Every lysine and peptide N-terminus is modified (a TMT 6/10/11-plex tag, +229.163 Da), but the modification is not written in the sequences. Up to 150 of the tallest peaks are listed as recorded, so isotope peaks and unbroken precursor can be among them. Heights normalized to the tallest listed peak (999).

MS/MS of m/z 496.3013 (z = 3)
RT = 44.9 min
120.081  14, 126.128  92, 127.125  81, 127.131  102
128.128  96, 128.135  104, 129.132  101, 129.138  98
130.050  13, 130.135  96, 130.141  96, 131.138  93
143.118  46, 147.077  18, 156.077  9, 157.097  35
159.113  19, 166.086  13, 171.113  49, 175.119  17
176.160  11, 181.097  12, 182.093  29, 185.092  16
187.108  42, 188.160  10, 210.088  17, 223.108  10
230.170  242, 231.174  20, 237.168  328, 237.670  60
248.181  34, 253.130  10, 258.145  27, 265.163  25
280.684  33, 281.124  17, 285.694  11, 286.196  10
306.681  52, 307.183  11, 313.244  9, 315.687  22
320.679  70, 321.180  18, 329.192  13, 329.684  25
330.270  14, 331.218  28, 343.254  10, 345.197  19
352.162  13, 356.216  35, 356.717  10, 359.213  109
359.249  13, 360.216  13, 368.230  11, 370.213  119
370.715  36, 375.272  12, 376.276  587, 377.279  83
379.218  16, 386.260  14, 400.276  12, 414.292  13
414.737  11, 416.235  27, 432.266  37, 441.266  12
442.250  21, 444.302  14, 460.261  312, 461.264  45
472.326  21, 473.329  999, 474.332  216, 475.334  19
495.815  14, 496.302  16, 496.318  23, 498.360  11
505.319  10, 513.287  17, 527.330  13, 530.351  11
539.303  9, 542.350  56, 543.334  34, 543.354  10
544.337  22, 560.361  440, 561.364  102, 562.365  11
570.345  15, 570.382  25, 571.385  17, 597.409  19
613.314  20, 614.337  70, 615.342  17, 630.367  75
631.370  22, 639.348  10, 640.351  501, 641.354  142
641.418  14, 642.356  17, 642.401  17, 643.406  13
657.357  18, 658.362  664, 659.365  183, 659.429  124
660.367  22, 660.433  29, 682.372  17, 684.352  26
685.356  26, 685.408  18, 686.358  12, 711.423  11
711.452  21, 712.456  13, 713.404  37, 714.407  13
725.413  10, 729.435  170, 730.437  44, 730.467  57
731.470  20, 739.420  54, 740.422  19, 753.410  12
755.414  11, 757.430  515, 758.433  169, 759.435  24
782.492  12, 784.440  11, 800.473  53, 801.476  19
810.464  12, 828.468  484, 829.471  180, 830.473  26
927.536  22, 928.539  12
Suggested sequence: ETPTVAVSPK (confidence 99%)
Calculated mass: 1485.8808 Da
Precursor mass error: +0.8 ppm
Cleavages seen: 8 of 9
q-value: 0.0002
Protein: TBC1 domain family member 30 (blobby, A0A0B4LH08)
Location: 2072-2081
Order not shown by the fragments: P3-T4
Fragment assignments:
| m/z | ion |
|---|---|
| 473.33 | y2 |
| 658.36 | b4 |
| 376.28 | y1 |
| 757.43 | b5 |
| 640.35 | b4-H2O |
| 828.47 | b6 |
| 560.36 | y3 |
| 237.17 | y2++ |
| 460.26 | b2 |
| 230.17 | cleaved tag |
| 474.33 | y2 13C |
| 659.37 | b4 13C |
| 829.47 | b6 13C |
| 729.44 | a5 |
| 758.43 | b5 13C |
| 641.35 | b4-H2O 13C |
| 659.43 | y4 |
| 359.21 | b1 |
| 128.14 | tag reporter |
| 561.36 | y3 13C |
| 127.13 | tag reporter |
| 129.13 | tag reporter |
| 129.14 | tag reporter |
| 130.14 | tag reporter |
| 128.13 | tag reporter |
| 130.14 | tag reporter |
| 131.14 | tag reporter |
| 126.13 | tag reporter |
| 377.28 | y1 13C |
| 127.13 | tag reporter |
| 630.37 | a4 |
| 237.67 | y2++ 13C |
| 730.47 | y5 |
| 542.35 | y3-H2O |
| 739.42 | b5-H2O |
| 800.47 | a6 |
| 171.11 | internal VA |
| 143.12 | internal VA-CO |
| 461.26 | b2 13C |
| 730.44 | a5 13C |
| 187.11 | internal VS |
| 432.27 | a2 |
| 157.10 | internal SP-CO |
| 543.33 | y3-NH3 |
| 280.68 | y3++ |
| 660.43 | y4 13C |
| 331.22 | a1 |
| 258.15 | internal AVS |
| 830.47 | b6 13C2 |
| 759.44 | b5 13C2 |
| 927.54 | b7 |
| 660.37 | b4 13C2 |
| 544.34 | y3-NH3 13C |
| 631.37 | a4 13C |
| 442.25 | b2-H2O |
| 731.47 | y5 13C |
| 231.17 | cleaved tag 13C |
| 475.33 | y2 13C2 |
| 740.42 | b5-H2O 13C |
| 801.48 | a6 13C |
| 159.11 | internal VS-CO |
| 642.36 | b4-H2O 13C2 |
| 642.40 | y4-NH3 |
| 496.30 | precursor+++ |
| 185.09 | internal SP |
| 641.42 | y4-H2O |
| 643.41 | y4-NH3 13C |
| 360.22 | b1 13C |
| 359.25 | y1-NH3 |
| 810.46 | b6-H2O |
| 928.54 | b7 13C |
| 562.37 | y3 13C2 |
| 505.32 | y8-H2O++ |
| 543.35 | y3-H2O 13C |
| 539.30 | b3-H2O |

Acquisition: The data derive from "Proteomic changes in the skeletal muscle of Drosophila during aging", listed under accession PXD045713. Organism of origin: Drosophila melanogaster. Sample conditions: run type: fraction series; strain: w1118; material: thorax (skeletal muscle), male; mixed conditions: age 1 week and 8 weeks; fraction: 14. The peptides come from proteins digested with trypsin. Setup: Orbitrap Fusion, HCD.